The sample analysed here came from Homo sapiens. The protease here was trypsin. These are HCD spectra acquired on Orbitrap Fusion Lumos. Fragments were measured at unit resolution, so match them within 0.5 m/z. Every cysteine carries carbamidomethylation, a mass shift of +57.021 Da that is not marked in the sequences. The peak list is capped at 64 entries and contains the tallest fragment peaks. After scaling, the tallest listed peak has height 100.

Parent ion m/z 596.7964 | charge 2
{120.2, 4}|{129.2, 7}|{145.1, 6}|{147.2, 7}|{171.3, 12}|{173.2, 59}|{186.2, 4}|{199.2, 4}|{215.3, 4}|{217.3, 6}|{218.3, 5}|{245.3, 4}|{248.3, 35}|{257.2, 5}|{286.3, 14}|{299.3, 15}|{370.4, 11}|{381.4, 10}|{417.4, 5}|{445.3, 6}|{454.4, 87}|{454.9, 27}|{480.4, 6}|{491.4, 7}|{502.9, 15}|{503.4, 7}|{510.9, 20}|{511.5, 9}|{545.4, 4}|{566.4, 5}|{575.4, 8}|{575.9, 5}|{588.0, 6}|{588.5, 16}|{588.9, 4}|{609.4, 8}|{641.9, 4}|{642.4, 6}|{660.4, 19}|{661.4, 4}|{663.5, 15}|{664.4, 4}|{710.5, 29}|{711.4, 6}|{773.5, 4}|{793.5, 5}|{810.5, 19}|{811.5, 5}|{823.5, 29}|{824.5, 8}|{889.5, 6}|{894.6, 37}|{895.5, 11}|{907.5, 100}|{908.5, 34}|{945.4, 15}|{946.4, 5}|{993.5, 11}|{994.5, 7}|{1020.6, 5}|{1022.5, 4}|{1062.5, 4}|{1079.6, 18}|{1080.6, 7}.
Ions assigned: 120.2 [imm. F], 129.2 [y1-H2O+], 145.1 [a1+], 147.2 [y1+], 173.2 [b1+], 248.3 [y2+], 286.3 [b2+], 454.4 [y8++], 491.4 [y4+], 510.9 [y9++], 588.0 [p-H2O++], 663.5 [y6+], 664.4 [y6+ isotope], 793.5 [y7-NH3+], 810.5 [y7+], 811.5 [y7+ isotope], 889.5 [y8-H2O+], 907.5 [y8+], 908.5 [y8+ isotope], 945.4 [b8+], 946.4 [b8+ isotope], 1020.6 [y9+]
Sequence: (carb)-ELPFGDKDTK - 90%
Molecular formula: C52H81N13O19; Share of listed intensity explained: 53%; Bonds covered: 7 of 9; Taxon: Homo sapiens; Neutral mass: 1191.578 Da